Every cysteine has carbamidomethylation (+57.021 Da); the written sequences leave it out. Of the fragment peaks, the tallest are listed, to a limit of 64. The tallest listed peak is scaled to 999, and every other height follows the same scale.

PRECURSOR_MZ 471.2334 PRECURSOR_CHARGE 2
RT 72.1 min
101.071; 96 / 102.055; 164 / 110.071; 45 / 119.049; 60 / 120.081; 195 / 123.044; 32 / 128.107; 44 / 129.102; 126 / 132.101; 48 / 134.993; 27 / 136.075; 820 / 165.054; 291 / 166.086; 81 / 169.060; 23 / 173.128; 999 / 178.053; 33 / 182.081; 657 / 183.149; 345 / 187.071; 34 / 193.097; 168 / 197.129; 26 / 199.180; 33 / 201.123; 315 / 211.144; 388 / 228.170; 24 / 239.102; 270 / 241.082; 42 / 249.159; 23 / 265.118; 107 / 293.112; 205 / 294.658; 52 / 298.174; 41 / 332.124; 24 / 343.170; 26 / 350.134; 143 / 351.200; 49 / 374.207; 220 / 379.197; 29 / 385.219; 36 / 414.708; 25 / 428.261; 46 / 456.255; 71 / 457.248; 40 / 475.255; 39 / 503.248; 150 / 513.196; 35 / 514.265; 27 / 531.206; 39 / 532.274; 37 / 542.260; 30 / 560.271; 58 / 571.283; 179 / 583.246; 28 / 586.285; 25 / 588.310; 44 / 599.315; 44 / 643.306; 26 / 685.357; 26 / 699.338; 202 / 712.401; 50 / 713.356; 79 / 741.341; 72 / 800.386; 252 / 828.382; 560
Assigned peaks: 182.081 y1 +Y, 239.102 y2 +G, 531.206 y4 +YE, 741.341 y6 +PI, 201.123 b2 +TV, 298.174 b3 +P, 350.134 y3-18, 513.196 y4-18, 685.357 b6-18, 173.128 a2, 169.060 internal EG-18, 183.149 internal PI-28, 187.071 internal EG, 197.129 internal VP, 211.144 internal PI, 265.118 internal YE-28, 293.112 internal YE, 374.207 internal PIY, 503.248 internal PIYE, 560.271 internal PIYEG, 102.055 Imm-E, 136.075 Imm-Y
Best candidate: TVPIYEGY (0.99)
Monoisotopic mass: 940.4542 Da
Precursor mass error: -2.1 ppm
Explained intensity: 60%
Bond coverage: 5 of 7

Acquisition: Taxonomy: Homo sapiens. Sample details: material: prefrontal cortex, sarkosyl-insoluble filament extract; clinical group: FTLD-TDP type C; extract: sarkosyl-insoluble, chymotrypsin digest; fraction: 1. Digestion of the proteins employed chymotrypsin. Mass spectrometer Q Exactive Plus, fragmentation HCD.